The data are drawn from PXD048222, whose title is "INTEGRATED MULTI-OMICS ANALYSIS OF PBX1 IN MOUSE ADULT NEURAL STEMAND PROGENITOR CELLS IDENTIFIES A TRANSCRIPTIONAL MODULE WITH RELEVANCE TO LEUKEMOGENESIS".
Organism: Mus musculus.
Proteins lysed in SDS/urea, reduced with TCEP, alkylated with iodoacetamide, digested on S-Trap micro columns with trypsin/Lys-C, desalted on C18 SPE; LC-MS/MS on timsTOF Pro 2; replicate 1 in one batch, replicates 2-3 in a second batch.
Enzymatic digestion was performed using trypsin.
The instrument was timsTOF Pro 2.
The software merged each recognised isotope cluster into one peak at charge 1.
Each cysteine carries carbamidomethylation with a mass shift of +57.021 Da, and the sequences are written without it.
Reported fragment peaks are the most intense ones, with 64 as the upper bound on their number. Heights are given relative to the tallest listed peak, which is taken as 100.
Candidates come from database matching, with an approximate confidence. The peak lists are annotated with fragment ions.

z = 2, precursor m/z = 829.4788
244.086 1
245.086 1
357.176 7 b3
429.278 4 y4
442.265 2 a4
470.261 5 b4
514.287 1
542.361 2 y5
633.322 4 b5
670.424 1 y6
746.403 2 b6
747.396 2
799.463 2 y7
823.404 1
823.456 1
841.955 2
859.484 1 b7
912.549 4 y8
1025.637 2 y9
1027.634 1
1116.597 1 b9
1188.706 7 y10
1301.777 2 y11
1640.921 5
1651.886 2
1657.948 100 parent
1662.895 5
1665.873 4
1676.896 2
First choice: DQLIYLLEQLPGKK
Posterior probability: 99%
Alternative assignments: n/a
PTMs: none
Error: -1.2 ppm
Bond coverage: 8 of 13
Organism: Mus musculus
Precursor neutral mass: 1656.943 Da
Stretches of unproven order: D1-L3, P11-K14